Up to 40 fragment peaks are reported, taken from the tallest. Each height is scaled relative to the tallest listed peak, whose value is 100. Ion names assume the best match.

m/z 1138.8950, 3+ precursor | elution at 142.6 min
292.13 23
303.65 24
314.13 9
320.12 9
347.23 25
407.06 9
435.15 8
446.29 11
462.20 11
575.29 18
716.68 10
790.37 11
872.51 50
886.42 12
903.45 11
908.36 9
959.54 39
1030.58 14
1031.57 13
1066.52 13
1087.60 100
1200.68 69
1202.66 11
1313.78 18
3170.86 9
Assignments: 347.23 is y3 +SLK | 446.29 is y4 +V | 872.51 is y8 | 959.54 is y9 +S | 1030.58 is y10 +A | 1087.60 is y11 +G | 1200.68 is y12 +I | 1313.78 is y13 +I | 790.37 is b7 | 903.45 is b8 +L | 1066.52 is b9 +Y | 886.42 is b8-NH3 | 292.13 is internal-YQ | 314.13 is internal-SPE | 320.12 is internal-DFG | 435.15 is internal-DFGD | 462.20 is internal-PSNY
First choice: ITNPSNYLYFYDFGDYQIIGASPESLVSLK (prob. 0.90)
Precursor error: -2.2 ppm
Matched intensity: 81%
Bond coverage: 11 of 29
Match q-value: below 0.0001
Protein match: Anthranilate synthase component 1 (trpE, A0AAX1K1B5)
Protein positions: 234-263
Taxon: Streptococcus mutans
Precursor neutral mass: 3413.663 Da
Order not shown by the fragments: I1-Y7, F10-Q17, P23-L26, S28-K30

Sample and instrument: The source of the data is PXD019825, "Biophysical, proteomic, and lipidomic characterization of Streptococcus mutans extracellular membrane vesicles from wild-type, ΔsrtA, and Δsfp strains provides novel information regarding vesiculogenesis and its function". The sample was taken from Streptococcus mutans serotype C. The sample: material: cytoplasmic membrane; medium: Terleckyj defined medium; genotype: sfp deletion. Enzyme: trypsin. Run on Q Exactive HF.